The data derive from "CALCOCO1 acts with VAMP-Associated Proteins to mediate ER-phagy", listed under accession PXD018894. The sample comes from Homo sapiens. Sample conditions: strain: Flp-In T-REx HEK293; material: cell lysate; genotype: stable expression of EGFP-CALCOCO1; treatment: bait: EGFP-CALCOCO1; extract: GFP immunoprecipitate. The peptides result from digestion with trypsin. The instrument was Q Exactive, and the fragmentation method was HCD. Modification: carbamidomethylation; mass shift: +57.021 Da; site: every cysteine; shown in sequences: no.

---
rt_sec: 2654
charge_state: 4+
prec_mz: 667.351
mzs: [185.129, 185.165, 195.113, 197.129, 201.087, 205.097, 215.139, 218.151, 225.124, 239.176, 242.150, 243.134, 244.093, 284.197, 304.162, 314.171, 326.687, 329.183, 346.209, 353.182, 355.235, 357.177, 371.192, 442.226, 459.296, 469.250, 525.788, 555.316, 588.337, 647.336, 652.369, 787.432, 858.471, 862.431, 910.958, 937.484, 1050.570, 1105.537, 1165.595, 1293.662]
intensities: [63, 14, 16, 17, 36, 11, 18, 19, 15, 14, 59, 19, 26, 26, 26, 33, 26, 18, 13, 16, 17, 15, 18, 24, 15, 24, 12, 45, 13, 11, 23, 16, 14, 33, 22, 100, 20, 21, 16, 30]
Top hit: AELQLPPPPPPGHYGAWAAQELQAK, probability 0.99
Molecular formula: C124H184N32O34 | Calculated monoisotopic mass: 2665.3653 Da | Cleavages seen: 13 of 24 | Protein's organism: Homo sapiens
Labelled peaks:
* 218.15 = y2
* 346.21 = y3
* 459.30 = y4
* 588.34 = y5
* 787.43 = y7
* 858.47 = y8
* 862.43 = y16^2+
* 910.96 = y17^2+
* 201.09 = b2
* 314.17 = b3
* 442.23 = b4
* 555.32 = b5
* 652.37 = b6
* 329.18 = y3-NH3
* 353.18 = int ELQ-H2O
* 355.24 = int LQL
* 371.19 = int ELQ